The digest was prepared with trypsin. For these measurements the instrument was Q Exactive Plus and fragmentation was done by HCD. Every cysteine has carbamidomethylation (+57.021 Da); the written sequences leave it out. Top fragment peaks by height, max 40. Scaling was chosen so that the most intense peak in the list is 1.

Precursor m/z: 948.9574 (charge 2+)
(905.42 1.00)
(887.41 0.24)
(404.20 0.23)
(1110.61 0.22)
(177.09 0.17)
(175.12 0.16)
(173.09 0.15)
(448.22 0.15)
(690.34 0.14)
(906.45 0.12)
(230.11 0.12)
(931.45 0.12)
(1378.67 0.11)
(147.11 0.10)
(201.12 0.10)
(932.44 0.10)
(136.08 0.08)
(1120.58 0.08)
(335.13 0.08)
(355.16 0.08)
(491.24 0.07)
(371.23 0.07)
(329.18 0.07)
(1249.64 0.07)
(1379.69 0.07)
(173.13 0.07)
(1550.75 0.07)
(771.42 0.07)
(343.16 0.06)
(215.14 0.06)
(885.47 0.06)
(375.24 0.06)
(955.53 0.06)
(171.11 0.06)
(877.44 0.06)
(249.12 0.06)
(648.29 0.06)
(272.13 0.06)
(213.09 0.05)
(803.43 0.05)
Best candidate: IKEGLTETTFEEDGVATG
Estimated confidence: 0.90
Other contenders: none in contention
Formula: C81H129N19O33; Calculated monoisotopic mass: 1895.9000 Da; Error: +0.1 ppm; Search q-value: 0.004; Termini: one end was not made by the enzyme; Order not shown by the fragments: I1-E3, G4-E7, T8-F10, D13-G14, V15-A16, T17-G18
Interpreted peaks: 177.09 is y2 | 230.11 is y3-H2O | 329.18 is y4-H2O | 371.23 is b3 | 648.29 is y7 | 771.42 is b7 | 1120.58 is b10 | 1249.64 is b11 | 1378.67 is b12 | 1550.75 is b14